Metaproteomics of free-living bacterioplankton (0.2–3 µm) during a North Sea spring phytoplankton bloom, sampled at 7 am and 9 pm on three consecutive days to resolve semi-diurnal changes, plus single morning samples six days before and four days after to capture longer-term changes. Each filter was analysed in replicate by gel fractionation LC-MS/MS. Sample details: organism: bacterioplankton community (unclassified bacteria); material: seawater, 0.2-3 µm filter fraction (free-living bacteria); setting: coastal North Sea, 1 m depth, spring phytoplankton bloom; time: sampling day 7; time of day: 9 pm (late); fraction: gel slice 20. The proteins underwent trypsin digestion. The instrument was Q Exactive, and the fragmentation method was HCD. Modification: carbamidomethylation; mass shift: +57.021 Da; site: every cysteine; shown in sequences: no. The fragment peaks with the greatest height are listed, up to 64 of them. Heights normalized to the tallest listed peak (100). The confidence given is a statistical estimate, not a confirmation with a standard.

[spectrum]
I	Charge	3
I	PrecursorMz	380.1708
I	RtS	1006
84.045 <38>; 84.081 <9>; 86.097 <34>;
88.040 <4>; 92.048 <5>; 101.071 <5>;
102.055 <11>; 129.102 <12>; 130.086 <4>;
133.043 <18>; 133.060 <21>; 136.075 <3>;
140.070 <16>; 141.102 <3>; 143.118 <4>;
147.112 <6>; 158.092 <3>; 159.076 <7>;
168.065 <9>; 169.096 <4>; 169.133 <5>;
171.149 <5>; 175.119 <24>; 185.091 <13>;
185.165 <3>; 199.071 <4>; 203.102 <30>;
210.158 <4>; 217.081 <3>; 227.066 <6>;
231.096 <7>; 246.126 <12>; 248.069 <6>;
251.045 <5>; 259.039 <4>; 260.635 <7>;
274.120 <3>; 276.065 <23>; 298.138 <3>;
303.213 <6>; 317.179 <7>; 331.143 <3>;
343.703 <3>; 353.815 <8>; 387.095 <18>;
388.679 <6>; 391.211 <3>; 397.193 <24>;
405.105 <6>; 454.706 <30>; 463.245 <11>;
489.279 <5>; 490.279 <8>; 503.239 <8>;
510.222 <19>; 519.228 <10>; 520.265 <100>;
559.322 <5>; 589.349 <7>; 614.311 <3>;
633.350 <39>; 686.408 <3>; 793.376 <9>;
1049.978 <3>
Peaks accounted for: y_1 +R (175.119), y_2 +K (303.213), y_3 +C (463.245), y_4 +G (520.265), y_4^2 (260.635), y_5 +I (633.350), y_5^2 (317.179), y_6 +C (793.376), y_6^2 (397.193), y_7^2 +D (454.706), y_8^2 +E (519.228), b_2 +TE (231.096), y_1-NH3 (158.092), y_4-NH3 (503.239), y_6-NH3^2 (388.679), y_8-H2O^2 (510.222), a_2 (203.102), internal-CI-CO (246.126), internal-DC-CO (248.069), internal-CI (274.120), internal-DC (276.065), internal-CIG (331.143), internal-EDC-H2O (387.095), internal-EDC (405.105), imm(E-H2O) (84.045), imm(K-NH3) (84.081), imm(L/I) (86.097), imm(D) (88.040), imm(E) (102.055), imm(C(cam)) (133.043)
Assignment: TEDCIGCKR
Probability correct: 99%
Molecular formula: C43H75N15O17S2 | Monoisotopic mass: 1137.4907 Da | Precursor error: -0.1 ppm | Intensity explained: 73% | Measured neutral mass: 1137.491 Da